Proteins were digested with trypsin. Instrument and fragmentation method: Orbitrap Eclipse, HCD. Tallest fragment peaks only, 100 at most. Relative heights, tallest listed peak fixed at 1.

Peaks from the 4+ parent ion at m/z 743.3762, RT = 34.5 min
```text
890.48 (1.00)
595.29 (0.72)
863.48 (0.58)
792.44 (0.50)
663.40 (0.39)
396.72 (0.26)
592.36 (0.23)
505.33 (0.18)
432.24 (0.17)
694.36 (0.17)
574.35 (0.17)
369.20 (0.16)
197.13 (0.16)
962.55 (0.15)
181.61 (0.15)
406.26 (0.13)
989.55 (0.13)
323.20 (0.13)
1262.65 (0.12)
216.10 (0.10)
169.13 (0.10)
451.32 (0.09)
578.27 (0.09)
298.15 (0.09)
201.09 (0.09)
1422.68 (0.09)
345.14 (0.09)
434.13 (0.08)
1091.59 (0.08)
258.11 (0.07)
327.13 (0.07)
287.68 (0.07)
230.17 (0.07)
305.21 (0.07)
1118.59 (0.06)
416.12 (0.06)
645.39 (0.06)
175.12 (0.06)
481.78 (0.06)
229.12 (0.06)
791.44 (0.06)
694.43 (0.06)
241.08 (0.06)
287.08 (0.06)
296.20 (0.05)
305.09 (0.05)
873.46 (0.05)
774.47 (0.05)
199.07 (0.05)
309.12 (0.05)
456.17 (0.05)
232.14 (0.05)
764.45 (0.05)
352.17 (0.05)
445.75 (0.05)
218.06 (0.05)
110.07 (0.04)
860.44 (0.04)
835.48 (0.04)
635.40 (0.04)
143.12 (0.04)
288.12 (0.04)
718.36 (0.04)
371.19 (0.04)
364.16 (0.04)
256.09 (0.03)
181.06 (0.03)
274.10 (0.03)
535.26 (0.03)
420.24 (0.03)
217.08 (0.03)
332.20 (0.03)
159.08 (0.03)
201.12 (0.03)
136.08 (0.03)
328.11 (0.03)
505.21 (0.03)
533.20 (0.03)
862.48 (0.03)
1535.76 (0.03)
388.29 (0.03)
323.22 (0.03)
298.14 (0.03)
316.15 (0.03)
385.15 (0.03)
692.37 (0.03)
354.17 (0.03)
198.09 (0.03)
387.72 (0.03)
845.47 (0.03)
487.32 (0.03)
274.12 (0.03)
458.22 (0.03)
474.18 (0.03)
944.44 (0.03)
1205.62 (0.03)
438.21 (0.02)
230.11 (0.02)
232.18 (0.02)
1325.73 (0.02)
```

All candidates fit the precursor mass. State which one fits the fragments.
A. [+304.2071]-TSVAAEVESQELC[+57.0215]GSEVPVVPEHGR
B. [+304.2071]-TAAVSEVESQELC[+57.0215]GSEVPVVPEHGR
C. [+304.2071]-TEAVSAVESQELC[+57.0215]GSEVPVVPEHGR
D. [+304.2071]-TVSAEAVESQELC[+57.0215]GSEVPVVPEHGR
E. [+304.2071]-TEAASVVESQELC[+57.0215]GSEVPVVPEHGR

Candidate D. Matching b and y ions: 20 for A, 18 for B, 19 for C, 22 for D and 18 for E.

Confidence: 99%
Assignments:
  890.48 y8
  595.29 y5
  863.48 b6
  792.44 b5
  663.40 b4
  592.36 b3
  505.33 b2
  694.36 y6
  574.35 b3-H2O
  369.20 y3
  197.13 int VP
  962.55 b7
  406.26 b1
  989.55 y9
  1262.65 y12
  216.10 int SQ
  169.13 int VP-CO
  578.27 y5-NH3
  298.15 y5++
  201.09 int AE
  1422.68 y13
  345.14 int ESQ
  434.13 int C[+57.0215]GSE
  1091.59 b8
  258.11 int QE
  327.13 int ESQ-H2O
  305.21 intact tag
  1118.59 y10
  645.39 b4-H2O
  175.12 y1
  229.12 int VE
  287.08 int C[+57.0215]GS-H2O
  296.20 int VPV
  305.09 int C[+57.0215]GS
  873.46 y8-NH3
  199.07 int ES-H2O
  232.14 y2
  764.45 a5
  352.17 y3-NH3
  445.75 y8++
  218.06 int C[+57.0215]G
  110.07 Imm-H
  835.48 a6
  635.40 a4
  288.12 int SAE
  371.19 int QEL
  364.16 int PEH
  256.09 int GSE-H2O
  274.10 int GSE
  217.08 int ES
  159.08 int SA
  201.12 int VE-CO
  1535.76 y14
  298.14 int VES-H2O
  316.15 int VES
  198.09 int SQ-H2O
  845.47 b6-H2O
  487.32 b2-H2O
  274.12 int LC[+57.0215]
  458.22 int SQEL
  474.18 int ESQE
  1205.62 y11
  230.11 int QE-CO